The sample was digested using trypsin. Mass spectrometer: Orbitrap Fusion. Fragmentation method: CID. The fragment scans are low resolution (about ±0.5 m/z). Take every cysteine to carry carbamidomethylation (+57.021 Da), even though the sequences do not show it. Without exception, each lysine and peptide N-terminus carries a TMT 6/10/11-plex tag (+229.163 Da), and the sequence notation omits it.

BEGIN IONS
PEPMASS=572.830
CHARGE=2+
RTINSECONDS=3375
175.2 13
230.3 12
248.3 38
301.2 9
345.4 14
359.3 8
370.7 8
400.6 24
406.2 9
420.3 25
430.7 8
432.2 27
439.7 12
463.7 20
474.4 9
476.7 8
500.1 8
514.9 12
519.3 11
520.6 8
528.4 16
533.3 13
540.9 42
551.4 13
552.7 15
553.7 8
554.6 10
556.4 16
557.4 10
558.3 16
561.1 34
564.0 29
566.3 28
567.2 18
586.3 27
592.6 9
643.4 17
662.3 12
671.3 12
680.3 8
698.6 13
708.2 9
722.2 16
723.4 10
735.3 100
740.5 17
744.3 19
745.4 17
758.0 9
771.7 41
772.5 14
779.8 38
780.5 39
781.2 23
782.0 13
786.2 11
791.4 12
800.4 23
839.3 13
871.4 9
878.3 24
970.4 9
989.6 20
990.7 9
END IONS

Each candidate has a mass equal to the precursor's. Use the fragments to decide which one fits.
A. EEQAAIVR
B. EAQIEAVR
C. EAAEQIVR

It's B: EAQIEAVR. The matched b and y ions number 6 for A, 11 for B and 8 for C.

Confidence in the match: firm, 98%
Peak annotations:
175.2  y1
345.4  y3
474.4  y4
359.3  b1
558.3  b3
671.3  b4
800.4  b5
871.4  b6
970.4  b7
564.0  prec-H2O++